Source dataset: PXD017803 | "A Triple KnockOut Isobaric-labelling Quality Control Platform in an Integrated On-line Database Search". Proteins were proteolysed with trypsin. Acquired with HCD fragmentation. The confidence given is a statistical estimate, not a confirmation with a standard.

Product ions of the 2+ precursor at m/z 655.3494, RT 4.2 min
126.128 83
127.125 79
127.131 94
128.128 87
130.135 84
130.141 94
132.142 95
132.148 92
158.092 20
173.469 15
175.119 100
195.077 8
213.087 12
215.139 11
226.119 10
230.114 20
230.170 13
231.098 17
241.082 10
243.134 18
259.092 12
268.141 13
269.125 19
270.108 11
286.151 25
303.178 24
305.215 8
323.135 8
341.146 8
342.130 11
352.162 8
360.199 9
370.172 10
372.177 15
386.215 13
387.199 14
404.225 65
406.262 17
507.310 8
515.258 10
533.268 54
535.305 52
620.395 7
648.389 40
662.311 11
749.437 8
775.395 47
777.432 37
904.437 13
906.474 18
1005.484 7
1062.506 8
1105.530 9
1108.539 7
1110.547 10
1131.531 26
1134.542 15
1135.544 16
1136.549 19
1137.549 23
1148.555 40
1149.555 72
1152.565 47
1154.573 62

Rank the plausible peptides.
[iTRAQ8plex]-TELEETQR
Chance of being right: 0.99

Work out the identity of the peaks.
175.12 [y1] | 404.23 [y3] | 533.27 [y4] | 535.31 [b2] | 775.40 [y6] | 648.39 [b3] | 777.43 [b4] | 286.15 [y2-NH3] | 303.18 [y2] | 158.09 [y1-NH3] | 906.47 [b5] | 406.26 [b1] | 372.18 [internal-ELE] | 387.20 [y3-NH3] | 386.22 [y3-H2O] | 904.44 [y7] | 662.31 [y5] | 515.26 [y4-H2O] | 507.31 [a2] | 305.22 [intact tag] | 749.44 [a4] | 620.40 [a3]